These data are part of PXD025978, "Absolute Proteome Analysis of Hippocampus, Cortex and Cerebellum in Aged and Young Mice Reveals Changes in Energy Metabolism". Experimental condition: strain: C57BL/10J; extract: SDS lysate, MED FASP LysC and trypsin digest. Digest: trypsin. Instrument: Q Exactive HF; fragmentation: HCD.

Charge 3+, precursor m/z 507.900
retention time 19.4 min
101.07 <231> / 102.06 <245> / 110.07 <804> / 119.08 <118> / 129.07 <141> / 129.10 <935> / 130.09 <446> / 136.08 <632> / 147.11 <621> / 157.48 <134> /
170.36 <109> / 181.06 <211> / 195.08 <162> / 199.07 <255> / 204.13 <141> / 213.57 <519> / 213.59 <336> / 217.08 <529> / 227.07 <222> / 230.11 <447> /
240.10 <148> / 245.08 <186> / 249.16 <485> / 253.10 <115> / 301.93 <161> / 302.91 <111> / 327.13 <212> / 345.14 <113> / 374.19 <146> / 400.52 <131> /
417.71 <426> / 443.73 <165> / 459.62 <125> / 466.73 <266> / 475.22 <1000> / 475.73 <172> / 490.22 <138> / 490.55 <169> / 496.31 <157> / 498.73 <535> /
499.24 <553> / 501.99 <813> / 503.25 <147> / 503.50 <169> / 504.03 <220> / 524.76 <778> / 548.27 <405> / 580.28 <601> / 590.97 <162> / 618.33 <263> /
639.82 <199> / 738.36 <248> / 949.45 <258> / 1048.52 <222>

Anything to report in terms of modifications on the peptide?
Yes, the peptide bears oxidation on M12.

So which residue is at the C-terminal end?
Lysine, written K.

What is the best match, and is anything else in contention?
EDTQVDSEARPM(+15.99)K
Chance of being right: 99%
Next best: nothing close

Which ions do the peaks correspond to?
mz,ion
101.07,imm(Q)
102.06,a1
129.10,y1-18
130.09,y1-17
147.11,y1
217.08,a2
227.07,b2-18
245.08,b2
327.13,internal DTQ-18
345.14,internal DTQ
374.19,y6^2
417.71,y7^2
475.22,y8^2
524.76,y9^2
580.28,y10-17^2
618.33,y5
949.45,y8
1048.52,y9